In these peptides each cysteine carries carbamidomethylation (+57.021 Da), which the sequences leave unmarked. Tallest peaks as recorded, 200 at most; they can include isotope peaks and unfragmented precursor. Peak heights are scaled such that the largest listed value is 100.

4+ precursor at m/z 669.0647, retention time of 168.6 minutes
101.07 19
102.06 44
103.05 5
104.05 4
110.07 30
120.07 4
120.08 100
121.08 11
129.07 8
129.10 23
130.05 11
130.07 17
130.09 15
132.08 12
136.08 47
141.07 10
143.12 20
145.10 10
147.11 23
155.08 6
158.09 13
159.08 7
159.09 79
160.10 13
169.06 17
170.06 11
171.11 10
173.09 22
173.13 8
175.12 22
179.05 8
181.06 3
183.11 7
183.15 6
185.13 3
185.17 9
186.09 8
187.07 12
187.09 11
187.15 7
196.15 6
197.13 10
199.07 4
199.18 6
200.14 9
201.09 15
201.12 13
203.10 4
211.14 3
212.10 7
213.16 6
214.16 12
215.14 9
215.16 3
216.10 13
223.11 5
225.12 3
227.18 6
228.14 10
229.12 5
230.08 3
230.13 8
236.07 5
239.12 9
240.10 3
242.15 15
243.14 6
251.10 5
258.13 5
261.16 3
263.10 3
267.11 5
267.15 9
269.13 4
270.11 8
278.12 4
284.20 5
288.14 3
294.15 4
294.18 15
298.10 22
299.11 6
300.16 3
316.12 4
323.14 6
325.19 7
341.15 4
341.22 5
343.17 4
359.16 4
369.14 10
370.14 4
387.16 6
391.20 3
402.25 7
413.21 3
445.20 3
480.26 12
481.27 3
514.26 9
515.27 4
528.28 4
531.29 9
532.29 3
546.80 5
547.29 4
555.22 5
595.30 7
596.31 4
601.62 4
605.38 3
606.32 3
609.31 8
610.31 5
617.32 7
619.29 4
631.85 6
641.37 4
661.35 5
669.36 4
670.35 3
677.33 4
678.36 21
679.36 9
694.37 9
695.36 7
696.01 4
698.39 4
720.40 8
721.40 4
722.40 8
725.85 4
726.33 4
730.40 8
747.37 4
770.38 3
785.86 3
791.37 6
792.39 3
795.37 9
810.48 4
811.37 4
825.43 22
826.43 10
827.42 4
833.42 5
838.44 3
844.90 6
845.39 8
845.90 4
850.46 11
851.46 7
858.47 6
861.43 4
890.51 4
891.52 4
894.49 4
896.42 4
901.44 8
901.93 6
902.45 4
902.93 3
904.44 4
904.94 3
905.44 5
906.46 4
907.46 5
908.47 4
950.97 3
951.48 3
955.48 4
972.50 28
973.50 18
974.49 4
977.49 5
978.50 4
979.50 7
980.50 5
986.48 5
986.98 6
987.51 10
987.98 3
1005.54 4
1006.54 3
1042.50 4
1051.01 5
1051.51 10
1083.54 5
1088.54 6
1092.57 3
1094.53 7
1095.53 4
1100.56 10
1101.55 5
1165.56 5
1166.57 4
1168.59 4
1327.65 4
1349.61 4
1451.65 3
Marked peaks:
y1 +K	147.11
y2 +F	294.18
y3 +W	480.26
y4 +E	609.31
y5 +L	722.40
y6 +Q	850.46
y10	1349.61
y11++ +T	725.85
y13++ +TH	844.90
y14++ +L	901.44
y15++ +V	950.97
y16++ +A	986.48
y17++ +E	1051.01
b2 +EG	187.07
b3 +E	316.12
y1-H2O	129.10
y1-NH3	130.09
y6-NH3	833.42
y12-NH3++	785.86
y16-H2O++	977.49
y17-NH3++	1042.50
b2-H2O	169.06
b3-H2O	298.10
b4-H2O	369.14
b5-H2O	555.22
a1	102.06
a2	159.08
int(AVL)	284.20
int(EAV)	300.16
imm. Q	101.07
imm. H	110.07
imm. F	120.08
imm. W	159.09
imm. F iso1	121.08
imm. W iso1	160.10
b3-H2O iso1	299.11
b4-H2O iso1	370.14
y3 iso1	481.27
y4 iso1	610.31
y13++ iso1	845.39
y13++ iso2	845.90
y6 iso1	851.46
y17++ iso1	1051.51
Match: EGEAWEAVLTHTFNSEQLEWFK plus a sodium ion in place of a proton (+21.982 Da), site not determined [high]
Source protein: Aconitate hydratase, mitochondrial (ACO1, P82611) | Location: 744-765

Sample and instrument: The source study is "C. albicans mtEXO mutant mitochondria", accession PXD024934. The sample was obtained from Candida albicans. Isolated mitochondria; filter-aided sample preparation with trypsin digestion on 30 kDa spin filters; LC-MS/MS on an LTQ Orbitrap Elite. Sample conditions: material: isolated mitochondria; extract: FASP trypsin digest. Proteins were digested with trypsin. The instrument in this experiment was LTQ Orbitrap Elite; ions were fragmented by HCD.